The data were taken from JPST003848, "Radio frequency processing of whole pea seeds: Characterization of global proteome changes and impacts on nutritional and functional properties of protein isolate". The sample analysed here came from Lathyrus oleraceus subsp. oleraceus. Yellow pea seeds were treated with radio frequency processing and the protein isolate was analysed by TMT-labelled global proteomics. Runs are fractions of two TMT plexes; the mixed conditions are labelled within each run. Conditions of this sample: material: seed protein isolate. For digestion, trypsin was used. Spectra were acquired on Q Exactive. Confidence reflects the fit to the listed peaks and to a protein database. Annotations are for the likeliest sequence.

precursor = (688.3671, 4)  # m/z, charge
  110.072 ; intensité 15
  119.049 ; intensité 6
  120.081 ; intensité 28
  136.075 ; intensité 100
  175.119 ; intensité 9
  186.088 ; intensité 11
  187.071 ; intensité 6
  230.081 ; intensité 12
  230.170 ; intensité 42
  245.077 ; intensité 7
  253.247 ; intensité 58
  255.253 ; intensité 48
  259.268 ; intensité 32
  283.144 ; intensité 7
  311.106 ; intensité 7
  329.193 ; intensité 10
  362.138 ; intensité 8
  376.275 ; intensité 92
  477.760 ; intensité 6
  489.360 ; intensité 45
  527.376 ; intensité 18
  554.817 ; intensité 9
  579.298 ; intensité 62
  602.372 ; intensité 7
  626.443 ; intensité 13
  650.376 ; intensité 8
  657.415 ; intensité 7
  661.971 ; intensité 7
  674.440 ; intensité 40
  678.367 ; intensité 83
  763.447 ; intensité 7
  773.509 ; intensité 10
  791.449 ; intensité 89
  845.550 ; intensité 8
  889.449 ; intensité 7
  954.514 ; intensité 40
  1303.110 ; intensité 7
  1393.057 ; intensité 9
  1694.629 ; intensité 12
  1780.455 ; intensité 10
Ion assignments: 136.075: imm Y; 186.088: int(GQ); 187.071: int(DA); 230.170: tag ion; 245.077: int(DE); 311.106: int(YM[Oxidation]); 362.138: int(M[Oxidation]VD); 376.275: y1; 489.360: y2; 579.298: b3; 650.376: a4; 657.415: y4-NH3; 674.440: y4; 678.367: b4; 773.509: y5; 791.449: b5; 954.514: b6
Suggested sequence: [TMT6plex]-GYEVIYM[Oxidation]VDAIDEYAVGQLK[TMT6plex] (prob. 45%); [TMT6plex]-GYEVLYM[Oxidation]VDAIDEYAVGQLK[TMT6plex] (prob. 45%)
The sequence fits with Ile and with Leu.
Measured neutral mass: 2749.439 Da